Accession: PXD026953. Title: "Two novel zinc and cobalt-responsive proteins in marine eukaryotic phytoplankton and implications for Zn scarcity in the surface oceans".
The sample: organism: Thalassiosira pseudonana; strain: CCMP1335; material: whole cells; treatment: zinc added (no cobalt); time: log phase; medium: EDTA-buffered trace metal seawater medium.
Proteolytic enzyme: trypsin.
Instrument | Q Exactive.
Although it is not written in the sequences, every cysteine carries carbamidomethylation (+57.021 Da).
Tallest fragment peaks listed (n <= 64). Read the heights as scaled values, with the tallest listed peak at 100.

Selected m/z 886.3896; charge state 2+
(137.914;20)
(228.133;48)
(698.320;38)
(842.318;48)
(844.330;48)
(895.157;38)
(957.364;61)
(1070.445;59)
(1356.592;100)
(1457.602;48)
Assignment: LNSTTGQIDYDEMER
Est. probability: 90%
Mods: none
Error: -4.7 ppm
Matched intensity: 62%
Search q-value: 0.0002
Order taken from the database: L1-N2, T5-Q7, D9-R15
Marked peaks:
m/z 957.364: y7
m/z 1070.445: y8
m/z 1356.592: y11
m/z 1457.602: y12
m/z 228.133: b2